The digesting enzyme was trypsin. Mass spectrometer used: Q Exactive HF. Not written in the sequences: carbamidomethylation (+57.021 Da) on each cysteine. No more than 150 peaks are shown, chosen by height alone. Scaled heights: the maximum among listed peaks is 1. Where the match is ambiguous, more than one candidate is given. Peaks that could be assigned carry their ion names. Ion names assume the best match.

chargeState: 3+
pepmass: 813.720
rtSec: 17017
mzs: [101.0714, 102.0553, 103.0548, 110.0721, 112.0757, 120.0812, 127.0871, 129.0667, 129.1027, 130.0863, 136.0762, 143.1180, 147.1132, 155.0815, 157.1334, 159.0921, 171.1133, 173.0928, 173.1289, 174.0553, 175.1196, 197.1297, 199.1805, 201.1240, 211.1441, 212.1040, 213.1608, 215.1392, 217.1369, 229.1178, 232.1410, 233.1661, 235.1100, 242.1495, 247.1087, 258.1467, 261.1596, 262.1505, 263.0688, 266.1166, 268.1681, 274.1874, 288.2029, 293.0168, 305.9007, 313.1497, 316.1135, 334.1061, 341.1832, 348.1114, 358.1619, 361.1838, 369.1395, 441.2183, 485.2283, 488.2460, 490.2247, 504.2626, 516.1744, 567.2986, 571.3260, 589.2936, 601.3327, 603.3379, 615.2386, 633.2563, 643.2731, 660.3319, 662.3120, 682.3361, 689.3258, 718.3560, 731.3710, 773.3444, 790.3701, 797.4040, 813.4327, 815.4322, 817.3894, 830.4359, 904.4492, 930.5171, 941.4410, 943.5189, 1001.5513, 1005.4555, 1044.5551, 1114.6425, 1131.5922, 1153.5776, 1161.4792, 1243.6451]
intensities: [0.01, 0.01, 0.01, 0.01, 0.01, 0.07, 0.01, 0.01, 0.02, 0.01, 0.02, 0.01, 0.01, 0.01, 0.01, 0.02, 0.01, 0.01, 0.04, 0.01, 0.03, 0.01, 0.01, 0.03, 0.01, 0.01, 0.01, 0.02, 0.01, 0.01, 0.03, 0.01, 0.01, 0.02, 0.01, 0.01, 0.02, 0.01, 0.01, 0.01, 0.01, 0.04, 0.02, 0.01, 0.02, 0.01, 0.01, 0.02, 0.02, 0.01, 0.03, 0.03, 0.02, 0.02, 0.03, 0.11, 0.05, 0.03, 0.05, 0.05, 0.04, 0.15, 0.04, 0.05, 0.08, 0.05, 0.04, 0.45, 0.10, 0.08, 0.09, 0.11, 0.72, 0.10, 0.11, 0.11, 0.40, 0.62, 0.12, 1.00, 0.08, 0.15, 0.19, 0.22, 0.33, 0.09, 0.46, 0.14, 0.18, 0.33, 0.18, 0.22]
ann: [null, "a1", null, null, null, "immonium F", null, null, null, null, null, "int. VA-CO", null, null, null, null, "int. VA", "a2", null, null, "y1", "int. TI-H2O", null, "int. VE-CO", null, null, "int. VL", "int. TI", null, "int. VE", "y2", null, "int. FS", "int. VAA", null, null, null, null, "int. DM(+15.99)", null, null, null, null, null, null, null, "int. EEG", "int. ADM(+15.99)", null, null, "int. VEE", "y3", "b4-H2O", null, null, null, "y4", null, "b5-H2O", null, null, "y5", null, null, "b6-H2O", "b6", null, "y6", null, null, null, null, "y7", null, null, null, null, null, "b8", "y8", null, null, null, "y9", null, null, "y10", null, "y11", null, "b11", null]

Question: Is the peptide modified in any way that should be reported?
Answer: Yes, this peptide carries oxidation on M5.

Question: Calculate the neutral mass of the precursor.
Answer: 2438.138 Da. Working: subtract the proton mass 1.00728 from the m/z, then multiply by 3.

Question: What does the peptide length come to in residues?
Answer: Its length is 23 residues.

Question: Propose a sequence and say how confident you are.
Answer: EAADM(+15.99)VLADDNFSTIVAAVEEGR (confidence 99%)

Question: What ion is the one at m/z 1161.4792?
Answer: m/z: 1161.4792 | Ion: b11 | Description: the first 11 residues (EAADMVLADDN), charge 1+